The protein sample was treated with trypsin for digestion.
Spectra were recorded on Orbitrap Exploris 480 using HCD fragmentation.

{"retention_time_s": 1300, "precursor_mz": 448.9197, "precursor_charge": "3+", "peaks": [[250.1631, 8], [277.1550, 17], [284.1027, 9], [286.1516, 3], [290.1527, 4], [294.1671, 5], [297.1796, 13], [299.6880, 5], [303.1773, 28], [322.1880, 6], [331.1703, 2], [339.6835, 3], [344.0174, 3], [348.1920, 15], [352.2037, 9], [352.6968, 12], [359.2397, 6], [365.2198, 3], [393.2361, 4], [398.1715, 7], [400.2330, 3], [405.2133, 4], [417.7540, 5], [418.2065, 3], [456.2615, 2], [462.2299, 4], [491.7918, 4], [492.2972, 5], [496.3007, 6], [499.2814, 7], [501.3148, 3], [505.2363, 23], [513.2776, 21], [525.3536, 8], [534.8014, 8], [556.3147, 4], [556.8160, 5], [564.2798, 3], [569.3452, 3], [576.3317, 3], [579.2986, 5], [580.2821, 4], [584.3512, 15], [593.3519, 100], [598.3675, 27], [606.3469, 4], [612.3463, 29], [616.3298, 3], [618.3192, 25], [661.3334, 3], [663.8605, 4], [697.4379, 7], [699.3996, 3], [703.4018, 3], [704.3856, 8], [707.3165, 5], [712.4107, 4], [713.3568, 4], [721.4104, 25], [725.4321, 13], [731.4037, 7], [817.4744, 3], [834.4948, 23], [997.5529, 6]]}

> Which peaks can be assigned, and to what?
359.2397: y3 +LAR, 496.3007: y4 +H, 593.3519: y5 +P, 297.1796: y5²⁺, 721.4104: y6 +Q, 834.4948: y7 +L, 417.7540: y7²⁺, 997.5529: y8 +Y, 499.2814: y8²⁺, 534.8014: y9²⁺ +A, 616.3298: y10²⁺ +Y, 277.1550: b2 +LY, 348.1920: b3 +A, 704.3856: y6-NH3, 352.6968: y6-NH3²⁺, 817.4744: y7-NH3, 322.1880: int HLA, 398.1715: int YAY, 405.2133: int YLQ

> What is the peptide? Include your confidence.
LYAYLQPHLAR, probability 99%
Apparently also in the isolation window: RGEIGVILSDQR (3+), giving 303.1773: y2, 418.2065: y3, 505.2363: y4, 513.2776: b5, 612.3463: b6, 618.3192: y5, 725.4321: b7, 731.4037: y6